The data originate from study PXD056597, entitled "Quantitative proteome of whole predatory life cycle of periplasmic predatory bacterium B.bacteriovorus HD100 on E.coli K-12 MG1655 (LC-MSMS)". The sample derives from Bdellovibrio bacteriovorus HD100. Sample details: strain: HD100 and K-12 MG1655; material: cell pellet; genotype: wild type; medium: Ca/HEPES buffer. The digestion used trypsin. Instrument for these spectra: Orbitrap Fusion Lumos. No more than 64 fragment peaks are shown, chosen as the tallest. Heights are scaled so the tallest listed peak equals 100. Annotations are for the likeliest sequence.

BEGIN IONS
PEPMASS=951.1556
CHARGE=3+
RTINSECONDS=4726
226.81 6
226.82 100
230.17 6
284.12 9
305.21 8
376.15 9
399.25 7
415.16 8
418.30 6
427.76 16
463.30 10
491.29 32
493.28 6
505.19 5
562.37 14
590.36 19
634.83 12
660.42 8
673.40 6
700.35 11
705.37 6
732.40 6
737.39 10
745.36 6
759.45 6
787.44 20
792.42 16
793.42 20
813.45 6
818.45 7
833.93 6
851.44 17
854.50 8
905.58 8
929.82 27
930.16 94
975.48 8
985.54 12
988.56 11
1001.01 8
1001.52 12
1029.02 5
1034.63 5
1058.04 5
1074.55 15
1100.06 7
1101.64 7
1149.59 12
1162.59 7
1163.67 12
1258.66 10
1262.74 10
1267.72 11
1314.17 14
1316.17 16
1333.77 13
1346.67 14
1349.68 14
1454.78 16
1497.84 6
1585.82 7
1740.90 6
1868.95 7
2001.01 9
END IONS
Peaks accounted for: y5 at 905.58 | y6 at 1034.63 | y7 at 1163.67 | y8 at 1262.74 | y9 at 1333.77 | y11 2+ at 813.45 | y12 at 1740.90 | y14 at 2001.01 | y14 2+ at 1001.01 | y15 2+ at 1058.04 | b1 at 491.29 | b2 at 590.36 | b3 at 737.39 | b4 at 851.44 | b3-CH4SO at 673.40 | b4-CH4SO at 787.44 | b7-CH4SO at 1162.59 | a1 at 463.30 | a2 at 562.37 | p-CH4SO 3+ at 929.82 | internal-PYD at 376.15 | internal-PYDE at 505.19 | cleaved tag at 305.21 | y14 2+ isotope at 1001.52
Likeliest peptide: [TMTpro]-WVM[Oxidation]NPYDEYAVEEANK[TMTpro]LR
How sure: very strong, 99%
Molecular formula: C116[13C]14H197N27[15N]4O38S; Calculated mass: 2850.4508 Da; Error: -2.0 ppm; Matched intensity: 33%; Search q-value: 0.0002; From protein: Electron transfer flavoprotein subunit beta (etfB, Q6MRQ2); Order taken from the database: P5-Y6, E8-Y9, A14-R18